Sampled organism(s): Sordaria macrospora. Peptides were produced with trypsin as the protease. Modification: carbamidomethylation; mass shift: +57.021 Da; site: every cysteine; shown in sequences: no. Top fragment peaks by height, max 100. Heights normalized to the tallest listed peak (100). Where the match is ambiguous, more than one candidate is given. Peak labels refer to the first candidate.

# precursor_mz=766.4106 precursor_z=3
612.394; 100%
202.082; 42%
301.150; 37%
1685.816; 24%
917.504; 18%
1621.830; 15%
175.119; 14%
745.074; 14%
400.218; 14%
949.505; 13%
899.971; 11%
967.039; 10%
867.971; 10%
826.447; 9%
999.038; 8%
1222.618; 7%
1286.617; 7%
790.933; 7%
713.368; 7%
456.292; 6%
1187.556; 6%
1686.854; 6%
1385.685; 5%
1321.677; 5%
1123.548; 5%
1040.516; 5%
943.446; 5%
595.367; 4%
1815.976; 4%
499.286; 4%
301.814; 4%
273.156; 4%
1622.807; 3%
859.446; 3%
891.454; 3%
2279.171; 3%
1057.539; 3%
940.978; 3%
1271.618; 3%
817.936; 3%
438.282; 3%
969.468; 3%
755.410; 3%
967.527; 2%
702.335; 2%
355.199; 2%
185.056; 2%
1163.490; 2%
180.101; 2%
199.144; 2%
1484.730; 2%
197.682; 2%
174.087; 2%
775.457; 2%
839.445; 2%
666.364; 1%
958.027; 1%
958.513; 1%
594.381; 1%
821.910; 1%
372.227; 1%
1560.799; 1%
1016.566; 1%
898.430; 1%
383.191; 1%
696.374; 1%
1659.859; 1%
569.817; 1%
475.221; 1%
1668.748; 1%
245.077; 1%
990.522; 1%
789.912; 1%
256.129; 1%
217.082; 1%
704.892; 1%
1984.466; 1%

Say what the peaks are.
a2 at 174.087, y1 at 175.119, b2-NH3 at 185.056, VV internal at 199.144, b2 at 202.082, a3 at 273.156, b3 at 301.150, b4-NH3 at 383.191, b4 at 400.218, PALR internal at 438.282, b5 at 499.286, y10²⁺ at 569.817, y5-NH3 at 595.367, y5 at 612.394, y18³⁺ at 666.364, y12-NH3²⁺ at 696.374, y12²⁺ at 704.892, precursor-CH4SO³⁺ at 745.074, y13²⁺ at 755.410, y14²⁺ at 790.933, y15-NH3²⁺ at 817.936, y15²⁺ at 826.447, y16-CH4SO²⁺ at 867.971, y16-NH3²⁺ at 891.454, y16²⁺ at 899.971, y17-CH4SO²⁺ at 917.504, y17²⁺ at 949.505, y18-CH4SO²⁺ at 967.039, y18-NH3²⁺ at 990.522, y18²⁺ at 999.038, b16-CH4SO at 1621.830, b16 at 1685.816

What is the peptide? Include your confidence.
SNVVVM[+15.9949]AATNRPNSIDPALRR [0.99]